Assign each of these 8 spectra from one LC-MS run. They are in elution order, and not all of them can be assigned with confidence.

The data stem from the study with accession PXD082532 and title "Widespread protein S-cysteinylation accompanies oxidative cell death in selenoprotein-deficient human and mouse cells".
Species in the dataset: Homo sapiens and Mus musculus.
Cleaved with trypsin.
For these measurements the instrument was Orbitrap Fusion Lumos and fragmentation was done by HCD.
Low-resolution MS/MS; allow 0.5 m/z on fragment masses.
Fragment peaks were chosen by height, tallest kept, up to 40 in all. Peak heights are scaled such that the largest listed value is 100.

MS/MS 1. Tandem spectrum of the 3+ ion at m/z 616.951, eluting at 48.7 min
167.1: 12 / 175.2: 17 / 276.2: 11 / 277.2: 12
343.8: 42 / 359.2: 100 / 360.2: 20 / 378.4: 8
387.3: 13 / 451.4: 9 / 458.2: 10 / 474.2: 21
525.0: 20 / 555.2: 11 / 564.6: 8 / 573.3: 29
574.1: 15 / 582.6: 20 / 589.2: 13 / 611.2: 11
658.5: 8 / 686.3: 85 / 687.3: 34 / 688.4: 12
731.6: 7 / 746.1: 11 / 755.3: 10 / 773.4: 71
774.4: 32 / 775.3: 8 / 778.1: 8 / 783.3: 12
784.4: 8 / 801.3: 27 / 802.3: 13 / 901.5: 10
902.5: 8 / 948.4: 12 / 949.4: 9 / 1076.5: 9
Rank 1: not identified

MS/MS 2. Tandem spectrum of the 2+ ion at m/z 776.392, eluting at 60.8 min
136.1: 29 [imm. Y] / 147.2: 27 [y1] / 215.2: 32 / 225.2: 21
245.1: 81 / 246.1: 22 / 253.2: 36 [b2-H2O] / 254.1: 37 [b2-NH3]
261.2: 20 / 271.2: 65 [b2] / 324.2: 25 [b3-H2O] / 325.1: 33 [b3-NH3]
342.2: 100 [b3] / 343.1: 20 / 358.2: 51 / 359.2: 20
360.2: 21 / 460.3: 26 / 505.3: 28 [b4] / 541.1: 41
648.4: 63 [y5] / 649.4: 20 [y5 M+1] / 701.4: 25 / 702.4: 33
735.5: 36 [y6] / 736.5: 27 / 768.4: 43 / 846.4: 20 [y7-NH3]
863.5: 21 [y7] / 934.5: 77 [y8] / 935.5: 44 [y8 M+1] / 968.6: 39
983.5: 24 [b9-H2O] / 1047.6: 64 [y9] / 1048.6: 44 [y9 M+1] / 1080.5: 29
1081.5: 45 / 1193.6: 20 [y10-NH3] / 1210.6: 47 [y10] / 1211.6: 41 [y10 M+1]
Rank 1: (ac)-NNAYLAQSPQLYK, probability 0.80

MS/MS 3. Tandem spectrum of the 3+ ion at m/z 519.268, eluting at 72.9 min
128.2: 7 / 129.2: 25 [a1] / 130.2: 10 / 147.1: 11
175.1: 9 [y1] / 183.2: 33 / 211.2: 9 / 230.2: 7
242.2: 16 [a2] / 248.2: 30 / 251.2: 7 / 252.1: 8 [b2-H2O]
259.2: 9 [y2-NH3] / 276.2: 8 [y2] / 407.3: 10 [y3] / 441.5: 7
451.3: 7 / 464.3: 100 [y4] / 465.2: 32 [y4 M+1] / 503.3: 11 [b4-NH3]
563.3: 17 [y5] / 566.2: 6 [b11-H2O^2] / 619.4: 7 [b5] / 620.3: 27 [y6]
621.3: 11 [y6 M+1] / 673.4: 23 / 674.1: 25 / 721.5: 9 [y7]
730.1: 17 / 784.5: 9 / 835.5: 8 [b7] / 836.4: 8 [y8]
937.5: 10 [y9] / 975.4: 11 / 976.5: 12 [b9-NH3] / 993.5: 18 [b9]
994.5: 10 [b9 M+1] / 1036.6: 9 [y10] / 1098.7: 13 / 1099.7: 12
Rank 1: (ac)-NLLHVTDTGVGMTR, probability 0.60

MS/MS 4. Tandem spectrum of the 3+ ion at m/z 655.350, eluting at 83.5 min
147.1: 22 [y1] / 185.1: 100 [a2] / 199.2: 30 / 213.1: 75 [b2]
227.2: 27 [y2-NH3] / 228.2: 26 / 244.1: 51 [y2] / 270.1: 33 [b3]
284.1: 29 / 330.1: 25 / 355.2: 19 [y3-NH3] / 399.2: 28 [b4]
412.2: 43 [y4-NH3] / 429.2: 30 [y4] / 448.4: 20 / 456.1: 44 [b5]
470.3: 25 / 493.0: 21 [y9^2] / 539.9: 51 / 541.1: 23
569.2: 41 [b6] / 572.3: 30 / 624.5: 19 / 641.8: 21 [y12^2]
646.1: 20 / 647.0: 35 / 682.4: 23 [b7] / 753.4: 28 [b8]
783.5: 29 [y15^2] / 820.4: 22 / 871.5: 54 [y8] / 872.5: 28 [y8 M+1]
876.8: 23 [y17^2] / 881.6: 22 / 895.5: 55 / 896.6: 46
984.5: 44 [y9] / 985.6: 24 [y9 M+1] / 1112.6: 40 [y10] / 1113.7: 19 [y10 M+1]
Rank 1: (+26)-DAGEGLLAVQITDPEGKPK, probability 0.90
Modified residues: an acetaldehyde adduct on the N-terminus | Order not fixed by the main ion series: D1-A2, T12-E15, G16-K17

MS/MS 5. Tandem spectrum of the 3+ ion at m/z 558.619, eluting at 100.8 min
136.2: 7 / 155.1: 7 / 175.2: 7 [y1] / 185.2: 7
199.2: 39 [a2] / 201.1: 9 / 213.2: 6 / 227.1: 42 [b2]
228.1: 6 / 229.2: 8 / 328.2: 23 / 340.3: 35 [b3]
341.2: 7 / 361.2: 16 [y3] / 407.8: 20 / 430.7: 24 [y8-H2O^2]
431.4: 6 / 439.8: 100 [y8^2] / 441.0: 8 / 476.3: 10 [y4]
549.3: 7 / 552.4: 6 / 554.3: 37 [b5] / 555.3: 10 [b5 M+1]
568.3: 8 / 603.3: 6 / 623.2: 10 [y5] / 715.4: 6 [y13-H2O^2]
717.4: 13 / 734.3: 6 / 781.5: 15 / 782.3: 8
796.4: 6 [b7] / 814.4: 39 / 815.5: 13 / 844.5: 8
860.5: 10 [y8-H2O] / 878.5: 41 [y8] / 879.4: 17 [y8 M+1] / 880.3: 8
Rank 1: (ac)-AILVDLEPGTM(ox)DSVR, probability 0.85
Modified residues: acetylation on the N-terminus and oxidation on M11 | Order not fixed by the main ion series: A1-I2, V4-D5, L6-E7, P8-T10, S13-V14

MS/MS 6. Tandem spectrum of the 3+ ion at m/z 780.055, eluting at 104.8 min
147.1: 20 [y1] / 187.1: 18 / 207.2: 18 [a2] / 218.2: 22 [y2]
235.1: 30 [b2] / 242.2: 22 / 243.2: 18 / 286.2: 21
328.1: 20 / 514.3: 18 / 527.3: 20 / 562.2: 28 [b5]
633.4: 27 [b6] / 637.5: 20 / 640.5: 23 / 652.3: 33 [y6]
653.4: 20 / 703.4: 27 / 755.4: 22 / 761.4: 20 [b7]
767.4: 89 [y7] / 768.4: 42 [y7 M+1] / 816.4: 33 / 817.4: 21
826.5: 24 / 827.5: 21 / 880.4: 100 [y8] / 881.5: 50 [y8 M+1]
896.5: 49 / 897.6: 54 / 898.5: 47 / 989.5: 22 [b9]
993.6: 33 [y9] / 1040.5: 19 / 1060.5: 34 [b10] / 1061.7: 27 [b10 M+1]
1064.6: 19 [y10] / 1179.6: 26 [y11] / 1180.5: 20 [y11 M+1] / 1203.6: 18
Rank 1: YAPTEAQLN(deam)AVDALIDSM(ox)SLAK, probability 0.95
Modified residues: deamidation on N9 and oxidation on M18 | Taxon: Homo sapiens | Order not fixed by the main ion series: Y1-A2, P3-E5, L8-N9, S17-L20

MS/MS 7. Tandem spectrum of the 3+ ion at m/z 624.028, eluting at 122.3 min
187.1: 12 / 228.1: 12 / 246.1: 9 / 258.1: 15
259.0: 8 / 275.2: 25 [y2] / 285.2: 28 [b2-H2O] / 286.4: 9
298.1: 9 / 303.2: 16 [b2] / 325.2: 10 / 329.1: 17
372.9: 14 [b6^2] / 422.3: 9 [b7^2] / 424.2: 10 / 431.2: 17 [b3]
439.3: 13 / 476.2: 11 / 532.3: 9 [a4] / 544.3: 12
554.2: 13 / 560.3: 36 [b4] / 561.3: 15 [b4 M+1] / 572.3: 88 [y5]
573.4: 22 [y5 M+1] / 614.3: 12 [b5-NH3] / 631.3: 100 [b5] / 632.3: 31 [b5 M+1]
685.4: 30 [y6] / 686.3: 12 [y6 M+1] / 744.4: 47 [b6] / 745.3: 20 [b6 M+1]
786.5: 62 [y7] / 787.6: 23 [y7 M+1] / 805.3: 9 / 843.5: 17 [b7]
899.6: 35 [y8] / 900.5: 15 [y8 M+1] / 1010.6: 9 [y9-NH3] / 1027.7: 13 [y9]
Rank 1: (ac)-IFQEALVQITLPTVQK, probability 0.90
Modified residues: acetylation on the N-terminus | Taxon: Homo sapiens | Order not fixed by the main ion series: I1-F2, P12-V14, Q15-K16

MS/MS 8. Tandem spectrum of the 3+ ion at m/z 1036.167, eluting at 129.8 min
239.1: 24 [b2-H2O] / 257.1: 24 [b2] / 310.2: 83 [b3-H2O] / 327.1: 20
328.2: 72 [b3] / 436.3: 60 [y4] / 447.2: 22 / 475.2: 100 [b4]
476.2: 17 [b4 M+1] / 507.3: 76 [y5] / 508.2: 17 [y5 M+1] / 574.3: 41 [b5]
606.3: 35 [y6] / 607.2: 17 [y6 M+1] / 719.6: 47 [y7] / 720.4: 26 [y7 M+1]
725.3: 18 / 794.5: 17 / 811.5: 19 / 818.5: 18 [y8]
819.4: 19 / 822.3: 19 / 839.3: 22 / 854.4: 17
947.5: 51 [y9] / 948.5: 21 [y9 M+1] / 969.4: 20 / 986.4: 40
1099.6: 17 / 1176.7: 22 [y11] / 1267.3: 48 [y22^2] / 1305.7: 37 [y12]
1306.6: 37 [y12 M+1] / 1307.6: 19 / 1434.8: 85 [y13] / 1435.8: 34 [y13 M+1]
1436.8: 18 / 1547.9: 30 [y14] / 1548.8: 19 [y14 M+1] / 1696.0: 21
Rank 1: (ac)-ITAFVPNDGC(nem)LNFIEENDEVLVAGFGR, probability 0.90
Modified residues: acetylation on the N-terminus and N-ethylmaleimide on C10 | Taxon: Homo sapiens | Order not fixed by the main ion series: I1-T2, P6-F13, N17-D18, G24-R27